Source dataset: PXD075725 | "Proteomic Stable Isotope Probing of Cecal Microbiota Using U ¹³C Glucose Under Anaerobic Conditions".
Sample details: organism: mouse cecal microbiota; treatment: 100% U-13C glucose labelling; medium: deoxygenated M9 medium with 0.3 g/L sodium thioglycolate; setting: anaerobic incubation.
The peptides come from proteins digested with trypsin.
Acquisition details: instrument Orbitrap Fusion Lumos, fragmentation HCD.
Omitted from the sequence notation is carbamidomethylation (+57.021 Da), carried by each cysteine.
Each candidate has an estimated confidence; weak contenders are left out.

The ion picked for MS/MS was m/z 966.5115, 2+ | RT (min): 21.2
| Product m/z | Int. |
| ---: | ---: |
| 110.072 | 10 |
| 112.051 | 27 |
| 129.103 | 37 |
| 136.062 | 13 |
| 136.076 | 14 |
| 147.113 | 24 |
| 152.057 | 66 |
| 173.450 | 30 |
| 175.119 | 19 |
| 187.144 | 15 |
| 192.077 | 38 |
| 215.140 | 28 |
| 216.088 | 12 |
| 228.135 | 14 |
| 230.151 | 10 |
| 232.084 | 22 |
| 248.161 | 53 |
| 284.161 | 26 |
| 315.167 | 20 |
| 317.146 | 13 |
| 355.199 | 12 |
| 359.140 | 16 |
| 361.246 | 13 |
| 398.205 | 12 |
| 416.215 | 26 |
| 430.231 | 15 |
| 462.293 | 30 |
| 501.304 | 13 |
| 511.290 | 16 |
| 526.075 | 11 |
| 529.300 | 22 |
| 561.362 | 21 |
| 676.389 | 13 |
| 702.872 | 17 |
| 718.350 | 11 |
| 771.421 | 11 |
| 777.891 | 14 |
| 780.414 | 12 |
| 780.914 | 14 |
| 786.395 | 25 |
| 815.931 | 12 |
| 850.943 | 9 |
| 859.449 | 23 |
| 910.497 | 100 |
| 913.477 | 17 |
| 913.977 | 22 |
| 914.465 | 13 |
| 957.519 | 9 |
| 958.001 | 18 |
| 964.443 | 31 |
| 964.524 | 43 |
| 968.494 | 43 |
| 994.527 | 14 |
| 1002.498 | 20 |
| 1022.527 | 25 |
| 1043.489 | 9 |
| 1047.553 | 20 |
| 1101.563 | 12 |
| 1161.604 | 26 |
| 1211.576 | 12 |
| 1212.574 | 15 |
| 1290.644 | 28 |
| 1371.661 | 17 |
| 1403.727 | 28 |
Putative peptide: ITSAGVIENHPHDVTITK, confident, 99%
Chemical formula: C84H138N24O28
Calculated mass: 1931.0112 Da
Error: -1.4 ppm
Cleavages seen: 15 of 17
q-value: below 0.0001
Measured neutral mass: 1931.008 Da
Order not fixed by the main ion series: I1-T2, P11-H12
Ions assigned: 110.072 (Imm-H), 129.103 (y1-H2O), 147.113 (y1), 187.144 (a2), 215.140 (b2), 228.135 (int. AGV), 230.151 (y2-H2O), 248.161 (y2), 284.161 (b3-H2O), 315.167 (int. SAGV), 317.146 (int. TSAG), 355.199 (b4-H2O), 361.246 (y3), 430.231 (b5), 462.293 (y4), 501.304 (a6), 511.290 (b6-H2O), 529.300 (b6), 561.362 (y5), 676.389 (y6), 771.421 (b8), 780.414 (y14++), 780.914 (y14++ isotope), 786.395 (b15++), 815.931 (y15++), 850.943 (y16-NH3++), 859.449 (y16++), 910.497 (y8), 958.001 (prec-NH3++), 994.527 (a10), 1022.527 (b10), 1047.553 (y9), 1101.563 (b11-H2O), 1161.604 (y10), 1290.644 (y11), 1371.661 (b13), 1403.727 (y12)